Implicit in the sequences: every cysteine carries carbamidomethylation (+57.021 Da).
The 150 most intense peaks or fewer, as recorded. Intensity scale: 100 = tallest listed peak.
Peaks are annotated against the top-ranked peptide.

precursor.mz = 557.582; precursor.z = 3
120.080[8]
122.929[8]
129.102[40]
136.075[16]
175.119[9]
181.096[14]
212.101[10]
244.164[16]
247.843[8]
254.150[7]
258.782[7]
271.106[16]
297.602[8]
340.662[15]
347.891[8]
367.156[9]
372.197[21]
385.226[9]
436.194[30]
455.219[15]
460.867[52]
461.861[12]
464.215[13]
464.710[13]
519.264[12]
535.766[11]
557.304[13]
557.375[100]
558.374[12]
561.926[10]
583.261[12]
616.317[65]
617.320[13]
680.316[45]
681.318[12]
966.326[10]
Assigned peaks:
y1	175.119
y4	436.194
y5	583.261
y6	680.316
y6++	340.662
y4-CH4SO	372.197
y5-CH4SO	519.264
y6-CH4SO	616.317
b2-CH4SO	181.096
imm. F	120.080
imm. Y	136.075
y6-CH4SO iso1	617.320
y6 iso1	681.318
Peptide matches:
1) M(+15.99)PYEPNKDPFGGM(+15.99)R, 0.90
Modified residues: oxidation on M1 and oxidation on M13 | Monoisotopic mass: 1669.7229 Da | Bonds covered: 4 of 13 | Organism: Homo sapiens | Observed mass: 1669.724 Da | Residues the ladder does not order: M1-D8, G11-M13

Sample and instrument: The sample material stems from Homo sapiens. The study asks which intracellular pathways PD1 engagement targets in primary human T cells, using phosphoproteomics and PKCθ co-immunoprecipitation. These runs are PKCθ immunoprecipitates from CD4 T cells triggered with TCR-stimulatory beads carrying PDL1 (PD1 triggering) or a control protein (TACI). Recorded for this sample: material: primary CD4 T cells; extract: anti-PKCθ immunoprecipitation. Proteolysis was carried out with trypsin.